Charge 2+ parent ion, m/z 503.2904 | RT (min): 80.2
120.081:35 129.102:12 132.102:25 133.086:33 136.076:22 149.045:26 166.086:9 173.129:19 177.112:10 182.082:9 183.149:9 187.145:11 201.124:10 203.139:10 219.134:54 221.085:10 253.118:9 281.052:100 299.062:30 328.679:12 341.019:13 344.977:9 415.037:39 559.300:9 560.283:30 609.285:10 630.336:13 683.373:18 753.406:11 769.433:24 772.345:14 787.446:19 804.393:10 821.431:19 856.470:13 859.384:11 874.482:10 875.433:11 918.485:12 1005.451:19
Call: QPHLTPISL
Assignment confidence: 0.90
Formula: C46H76N12O13 | Precursor error: +0.8 ppm | Matched intensity: 27% | Protein's organism: Homo sapiens | Observed mass: 1004.566 Da
Fragment ions: y(1) (132.10); y(2)-H2O (201.12); y(2) (219.13); b(6)-H2O^2+ (328.68); b(5)-H2O (559.30); b(5)-NH3 (560.28); b(7)-H2O (769.43); b(7) (787.45); b(8)-H2O (856.47); b(8) (874.48)

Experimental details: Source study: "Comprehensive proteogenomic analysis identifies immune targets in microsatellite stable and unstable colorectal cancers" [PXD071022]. The specimen is from Homo sapiens. Recorded for this sample: material: primary tumor tissue (colon); clinical group: colorectal adenocarcinoma; extract: HLA class I peptides (W6/32 immunoprecipitation). Enzyme: none (no digestion step). The measurements were made on Orbitrap Ascend.